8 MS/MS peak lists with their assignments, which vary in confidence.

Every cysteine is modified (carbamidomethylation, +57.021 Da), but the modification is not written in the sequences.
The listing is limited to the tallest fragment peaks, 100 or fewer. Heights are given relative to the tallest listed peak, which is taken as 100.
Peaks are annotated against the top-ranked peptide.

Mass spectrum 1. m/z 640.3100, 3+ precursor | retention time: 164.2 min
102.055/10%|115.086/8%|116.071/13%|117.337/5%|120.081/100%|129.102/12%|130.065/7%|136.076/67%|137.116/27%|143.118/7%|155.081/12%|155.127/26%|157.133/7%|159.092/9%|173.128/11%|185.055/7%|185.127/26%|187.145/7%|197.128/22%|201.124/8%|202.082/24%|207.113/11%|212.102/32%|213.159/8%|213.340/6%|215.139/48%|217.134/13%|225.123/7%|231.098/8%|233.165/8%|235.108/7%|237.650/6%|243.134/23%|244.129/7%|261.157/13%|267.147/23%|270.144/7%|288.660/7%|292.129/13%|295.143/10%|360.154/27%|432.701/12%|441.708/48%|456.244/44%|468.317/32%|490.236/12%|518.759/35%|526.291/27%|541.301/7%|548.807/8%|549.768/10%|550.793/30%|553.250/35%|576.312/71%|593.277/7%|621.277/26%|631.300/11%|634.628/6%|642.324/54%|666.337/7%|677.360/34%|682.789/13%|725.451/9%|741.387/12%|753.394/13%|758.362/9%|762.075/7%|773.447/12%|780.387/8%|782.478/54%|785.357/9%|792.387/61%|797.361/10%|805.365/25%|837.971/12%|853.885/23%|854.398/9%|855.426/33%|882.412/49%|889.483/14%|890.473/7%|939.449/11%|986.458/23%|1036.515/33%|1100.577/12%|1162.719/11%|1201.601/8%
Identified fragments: {"261.157": "y2", "576.312": "y5", "288.660": "y5++", "677.360": "y6", "792.387": "y7", "939.449": "y8", "1036.515": "y9", "518.759": "y9++", "780.387": "y14++", "212.102": "b2", "553.250": "b5", "666.337": "b6", "882.412": "b8", "441.708": "b8++", "490.236": "b9++", "621.277": "b11++", "129.102": "y1-H2O", "244.129": "y2-NH3", "432.701": "b8-H2O++", "270.144": "internal TPA", "360.154": "internal DPF", "120.081": "Imm-F"}
Proposed sequence: PNFGHLTDPFDTPAFNK picked at isotope +1
Chance of being right: 0.90
Chemical formula: C89H124N22O26
Matched intensity: 38%
Observed mass: 1917.908 Da (M+1 peak)

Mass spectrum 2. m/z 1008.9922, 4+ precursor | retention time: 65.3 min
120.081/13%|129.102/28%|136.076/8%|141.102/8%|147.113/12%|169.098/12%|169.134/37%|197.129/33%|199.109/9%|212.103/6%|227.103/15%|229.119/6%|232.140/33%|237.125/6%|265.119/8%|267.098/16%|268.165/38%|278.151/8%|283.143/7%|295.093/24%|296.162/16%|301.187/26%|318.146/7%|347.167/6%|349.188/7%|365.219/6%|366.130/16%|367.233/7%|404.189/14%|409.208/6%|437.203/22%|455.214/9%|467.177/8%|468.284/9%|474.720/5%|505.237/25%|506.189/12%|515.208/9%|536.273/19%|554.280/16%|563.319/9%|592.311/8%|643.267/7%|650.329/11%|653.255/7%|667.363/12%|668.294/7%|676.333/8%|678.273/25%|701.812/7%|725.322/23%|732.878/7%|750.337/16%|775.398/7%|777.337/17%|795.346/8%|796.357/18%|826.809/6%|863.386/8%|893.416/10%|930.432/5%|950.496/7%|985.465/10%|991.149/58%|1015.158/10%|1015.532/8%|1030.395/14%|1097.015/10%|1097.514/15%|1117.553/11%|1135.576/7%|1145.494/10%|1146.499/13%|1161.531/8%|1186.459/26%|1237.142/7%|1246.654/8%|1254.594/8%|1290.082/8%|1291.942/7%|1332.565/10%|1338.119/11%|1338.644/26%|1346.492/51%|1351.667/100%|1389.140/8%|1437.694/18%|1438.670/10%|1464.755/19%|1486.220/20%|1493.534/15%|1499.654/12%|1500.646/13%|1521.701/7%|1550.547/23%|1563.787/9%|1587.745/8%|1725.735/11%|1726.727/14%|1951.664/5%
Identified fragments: {"147.113": "y1", "650.329": "y6", "893.416": "y8", "1145.494": "y10", "701.812": "y12++", "1499.654": "y13", "750.337": "y13++", "1725.735": "y15", "863.386": "y15++", "1097.015": "y19++", "1161.531": "y20++", "1254.594": "y21++", "1290.082": "y22++", "1338.644": "y23++", "1389.140": "y24++", "1437.694": "y25++", "1486.220": "y26++", "991.149": "y26+++", "1521.701": "y27++", "795.346": "b8", "1351.667": "b26++", "129.102": "y1-H2O", "515.208": "b6-H2O", "678.273": "b7-H2O", "777.337": "b8-H2O", "268.165": "internal PVA", "365.219": "internal PVAP", "367.233": "internal VPVA", "563.319": "internal PVAPPT", "136.076": "Imm-Y", "1097.514": "y19++ 13C", "1146.499": "y10 13C", "1500.646": "y13 13C", "1726.727": "y15 13C"}
Proposed sequence: GSESATYVPVAPPTPAWQ[Deamidated]PEIKPEPAWHDQDETSSVK
Chance of being right: 0.55
Alternatives: GSESATYVPVAPPTPAWQPEIKPEPAWHDQDETSSVK picked at isotope +1 (0.30)
The 1 Da shift has two readings: isotope or deamidation.
Observed mass: 4031.940 Da

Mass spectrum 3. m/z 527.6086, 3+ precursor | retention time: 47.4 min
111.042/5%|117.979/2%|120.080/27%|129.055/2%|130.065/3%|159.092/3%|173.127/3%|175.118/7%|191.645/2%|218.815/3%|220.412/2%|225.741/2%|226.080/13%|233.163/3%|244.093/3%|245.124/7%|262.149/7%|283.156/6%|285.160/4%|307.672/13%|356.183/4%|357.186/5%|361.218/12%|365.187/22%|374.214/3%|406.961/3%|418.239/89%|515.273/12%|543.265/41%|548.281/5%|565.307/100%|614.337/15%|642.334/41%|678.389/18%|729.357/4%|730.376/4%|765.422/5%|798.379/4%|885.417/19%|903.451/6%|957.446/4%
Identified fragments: {"175.118": "y1", "262.149": "y2", "361.218": "y3", "418.239": "y4", "565.307": "y5", "283.156": "y5++", "678.389": "y6", "765.422": "y7", "357.186": "b3", "543.265": "b4", "642.334": "b5", "365.187": "b6++", "245.124": "y2-NH3", "548.281": "y5-NH3", "356.183": "b6-H2O++", "798.379": "b7-H2O", "885.417": "b8-H2O", "515.273": "a4", "614.337": "a5", "120.080": "Imm-F", "159.092": "Imm-W"}
Proposed sequence: REAWVSSSLFGVSR
Chance of being right: 0.99
Chemical formula: C70H109N21O21
Matched intensity: 84%
Observed mass: 1579.804 Da

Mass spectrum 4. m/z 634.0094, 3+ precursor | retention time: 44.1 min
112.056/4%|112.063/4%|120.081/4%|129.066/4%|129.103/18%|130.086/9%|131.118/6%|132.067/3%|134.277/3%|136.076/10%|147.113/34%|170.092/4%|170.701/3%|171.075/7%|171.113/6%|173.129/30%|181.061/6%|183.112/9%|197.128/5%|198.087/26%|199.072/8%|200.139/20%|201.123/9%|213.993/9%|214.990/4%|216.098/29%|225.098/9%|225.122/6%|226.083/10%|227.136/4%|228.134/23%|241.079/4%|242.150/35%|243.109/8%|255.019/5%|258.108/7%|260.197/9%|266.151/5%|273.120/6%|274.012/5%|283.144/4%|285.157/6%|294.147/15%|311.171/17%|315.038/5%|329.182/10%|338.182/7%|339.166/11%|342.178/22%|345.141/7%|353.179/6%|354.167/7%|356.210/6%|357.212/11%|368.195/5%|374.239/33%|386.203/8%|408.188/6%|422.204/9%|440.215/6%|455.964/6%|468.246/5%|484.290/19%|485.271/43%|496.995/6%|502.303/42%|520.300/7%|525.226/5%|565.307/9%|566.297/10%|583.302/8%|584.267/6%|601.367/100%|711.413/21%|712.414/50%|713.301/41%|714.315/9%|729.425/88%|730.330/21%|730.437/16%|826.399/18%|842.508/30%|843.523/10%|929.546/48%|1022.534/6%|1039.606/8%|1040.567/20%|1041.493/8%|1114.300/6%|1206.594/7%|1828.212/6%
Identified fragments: {"147.113": "y1", "260.197": "y2", "374.239": "y3", "502.303": "y4", "601.367": "y5", "729.425": "y6", "842.508": "y7", "929.546": "y8", "171.113": "b2", "285.157": "b3", "386.203": "b4", "730.330": "b7", "129.103": "y1-H2O", "130.086": "y1-NH3", "357.212": "y3-NH3", "484.290": "y4-H2O", "485.271": "y4-NH3", "1040.567": "y9-NH3", "520.300": "y9-H2O++", "368.195": "b4-H2O", "584.267": "b6-NH3", "826.399": "b8-NH3", "1041.493": "b10-NH3", "173.129": "internal SL-CO", "183.112": "internal SL-H2O", "198.087": "internal NT-H2O", "200.139": "internal QV-CO", "201.123": "internal SL", "216.098": "internal NT", "228.134": "internal QV", "242.150": "internal LQ", "243.109": "internal QN", "258.108": "internal QE", "273.120": "internal GNT", "311.171": "internal LQS-H2O", "329.182": "internal LQS", "342.178": "internal VQN", "345.141": "internal SQE"}
Proposed sequence: LGNTSQELQSLQVQNIK
Chance of being right: 0.99
Chemical formula: C80H138N24O29
Matched intensity: 66%
Observed mass: 1899.006 Da

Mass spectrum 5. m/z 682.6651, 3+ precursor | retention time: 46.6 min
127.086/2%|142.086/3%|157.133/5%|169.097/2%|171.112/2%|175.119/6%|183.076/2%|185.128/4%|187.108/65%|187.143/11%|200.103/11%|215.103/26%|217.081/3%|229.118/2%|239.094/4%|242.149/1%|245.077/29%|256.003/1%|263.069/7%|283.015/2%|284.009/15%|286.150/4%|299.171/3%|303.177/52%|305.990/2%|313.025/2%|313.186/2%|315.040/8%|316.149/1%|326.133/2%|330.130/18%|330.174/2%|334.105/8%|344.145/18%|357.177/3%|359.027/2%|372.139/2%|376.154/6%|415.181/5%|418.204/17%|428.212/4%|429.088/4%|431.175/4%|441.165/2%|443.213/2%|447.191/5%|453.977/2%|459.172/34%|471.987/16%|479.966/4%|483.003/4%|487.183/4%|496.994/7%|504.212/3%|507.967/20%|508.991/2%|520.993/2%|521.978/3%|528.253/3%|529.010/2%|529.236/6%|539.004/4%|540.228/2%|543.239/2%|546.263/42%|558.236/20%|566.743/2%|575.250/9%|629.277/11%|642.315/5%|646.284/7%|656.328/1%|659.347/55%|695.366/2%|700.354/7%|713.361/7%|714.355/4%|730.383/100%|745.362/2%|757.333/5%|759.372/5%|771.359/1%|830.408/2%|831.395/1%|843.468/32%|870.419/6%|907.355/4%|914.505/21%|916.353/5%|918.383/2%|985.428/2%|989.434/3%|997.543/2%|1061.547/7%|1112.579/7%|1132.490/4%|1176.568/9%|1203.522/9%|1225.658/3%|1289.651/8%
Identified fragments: {"175.119": "y1", "303.177": "y2", "418.204": "y3", "546.263": "y4", "659.347": "y5", "330.174": "y5++", "730.383": "y6", "843.468": "y7", "914.505": "y8", "1061.547": "y9", "1176.568": "y10", "1289.651": "y11", "215.103": "b2", "330.130": "b3", "459.172": "b4", "558.236": "b5", "629.277": "b6", "757.333": "b7", "870.419": "b8", "1132.490": "b10", "1203.522": "b11", "286.150": "y2-NH3", "528.253": "y4-H2O", "529.236": "y4-NH3", "642.315": "y5-NH3", "713.361": "y6-NH3", "997.543": "y9-CH4SO", "1225.658": "y11-CH4SO", "700.354": "y12-H2O++", "441.165": "b4-H2O", "540.228": "b5-H2O", "187.108": "a2", "431.175": "a4", "157.133": "internal AL-CO", "171.112": "internal VA", "185.128": "internal AL", "200.103": "internal AQ", "217.081": "internal DE-CO", "229.118": "internal EV", "242.149": "internal QL", "245.077": "internal DE", "263.069": "internal DM[Oxidation]", "299.171": "internal VAQ", "313.186": "internal AQL", "326.133": "internal VDE-H2O", "334.105": "internal DM[Oxidation]A", "344.145": "internal VDE", "357.177": "internal QLD", "376.154": "internal LDM[Oxidation]", "415.181": "internal DEVA", "428.212": "internal EVAQ", "443.213": "internal VDEV", "447.191": "internal LDM[Oxidation]A", "504.212": "internal QLDM[Oxidation]"}
Proposed sequence: DVDEVAQLDM[Oxidation]ALALQDQR
Chance of being right: 0.99
Chemical formula: C84H140N24O33S
Matched intensity: 79%
Observed mass: 2044.973 Da

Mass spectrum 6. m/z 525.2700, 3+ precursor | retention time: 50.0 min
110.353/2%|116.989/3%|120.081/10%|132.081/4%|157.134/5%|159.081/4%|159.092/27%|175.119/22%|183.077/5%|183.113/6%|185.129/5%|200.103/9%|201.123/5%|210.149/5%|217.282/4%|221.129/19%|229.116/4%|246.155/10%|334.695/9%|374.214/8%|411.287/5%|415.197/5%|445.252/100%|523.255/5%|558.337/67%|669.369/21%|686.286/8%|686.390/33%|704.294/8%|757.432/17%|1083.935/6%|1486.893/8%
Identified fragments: {"175.119": "y1", "246.155": "y2", "374.214": "y3", "445.252": "y4", "558.337": "y5", "686.390": "y6", "757.432": "y7", "229.116": "b2", "415.197": "b3", "704.294": "b6", "669.369": "y6-NH3", "686.286": "b6-H2O", "201.123": "a2", "157.134": "internal LA-CO", "185.129": "internal LA", "200.103": "internal AQ", "159.092": "Imm-W"}
Proposed sequence: LDWSDSLAQLAQAR
Chance of being right: 0.99
Chemical formula: C68H108N20O23
Matched intensity: 79%
Observed mass: 1572.788 Da

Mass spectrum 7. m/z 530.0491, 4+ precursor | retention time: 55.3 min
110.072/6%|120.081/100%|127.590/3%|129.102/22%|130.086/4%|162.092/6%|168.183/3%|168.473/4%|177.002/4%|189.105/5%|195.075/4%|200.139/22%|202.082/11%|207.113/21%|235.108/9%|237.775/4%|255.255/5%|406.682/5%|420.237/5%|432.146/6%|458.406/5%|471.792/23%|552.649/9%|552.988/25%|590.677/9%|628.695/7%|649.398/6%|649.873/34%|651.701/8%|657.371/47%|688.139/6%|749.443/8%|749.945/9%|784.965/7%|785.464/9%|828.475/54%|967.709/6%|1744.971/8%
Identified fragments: {"471.792": "y9++", "649.873": "y13++", "749.443": "y15++", "784.965": "y16++", "828.475": "y17++", "552.649": "y17+++", "657.371": "y20+++", "235.108": "b2", "129.102": "y1-H2O", "130.086": "y1-NH3", "207.113": "a2", "200.139": "internal AK", "202.082": "internal SN", "120.081": "Imm-F", "749.945": "y15++ 13C", "785.464": "y16++ 13C"}
Proposed sequence: FSNISAAKAVADAIRTSLGPK
Chance of being right: 0.90
Chemical formula: C93H157N27O29
Matched intensity: 73%
Observed mass: 2116.167 Da

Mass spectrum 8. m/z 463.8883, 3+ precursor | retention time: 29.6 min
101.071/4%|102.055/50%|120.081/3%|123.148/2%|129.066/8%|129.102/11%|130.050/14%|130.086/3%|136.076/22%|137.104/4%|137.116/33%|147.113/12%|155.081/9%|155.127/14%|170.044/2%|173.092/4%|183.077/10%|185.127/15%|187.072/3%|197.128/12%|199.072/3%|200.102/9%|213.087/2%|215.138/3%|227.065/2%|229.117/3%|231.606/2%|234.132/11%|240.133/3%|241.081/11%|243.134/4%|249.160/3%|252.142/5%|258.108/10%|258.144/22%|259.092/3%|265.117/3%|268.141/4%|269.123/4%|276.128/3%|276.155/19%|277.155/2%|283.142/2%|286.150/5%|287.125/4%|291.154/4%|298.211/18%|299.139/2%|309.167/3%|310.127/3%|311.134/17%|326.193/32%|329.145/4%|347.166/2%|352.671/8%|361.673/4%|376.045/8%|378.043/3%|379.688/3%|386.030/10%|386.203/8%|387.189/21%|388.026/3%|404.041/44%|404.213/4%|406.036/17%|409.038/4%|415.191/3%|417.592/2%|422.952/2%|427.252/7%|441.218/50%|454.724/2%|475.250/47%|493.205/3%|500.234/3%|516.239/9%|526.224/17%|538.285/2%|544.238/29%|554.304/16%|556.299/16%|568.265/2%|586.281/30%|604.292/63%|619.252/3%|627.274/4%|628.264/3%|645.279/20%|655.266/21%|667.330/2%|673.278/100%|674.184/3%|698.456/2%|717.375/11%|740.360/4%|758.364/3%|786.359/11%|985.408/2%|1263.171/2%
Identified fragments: {"147.113": "y1", "276.155": "y2", "404.213": "y3", "475.250": "y4", "604.292": "y5", "717.375": "y6", "286.150": "b2", "415.191": "b3", "544.238": "b4", "673.278": "b5", "786.359": "b6", "129.102": "y1-H2O", "130.086": "y1-NH3", "258.144": "y2-H2O", "386.203": "y3-H2O", "387.189": "y3-NH3", "586.281": "y5-H2O", "268.141": "b2-H2O", "269.123": "b2-NH3", "526.224": "b4-H2O", "655.266": "b5-H2O", "102.055": "a1", "516.239": "a4", "645.279": "a5", "758.364": "a6", "200.102": "internal AQ", "215.138": "internal EI-CO", "241.081": "internal EE-H2O", "243.134": "internal EI", "258.108": "internal QE", "259.092": "internal EE", "311.134": "internal EAQ-H2O", "329.145": "internal EAQ", "101.071": "Imm-Q"}
Proposed sequence: Q[Deamidated]REEEIEAQEK
Chance of being right: 0.99
Chemical formula: C56H92N16O25
Matched intensity: 54%
Observed mass: 1388.643 Da

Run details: The sample analysed here came from Homo sapiens. Digestion enzyme: trypsin. Dissociation method: HCD.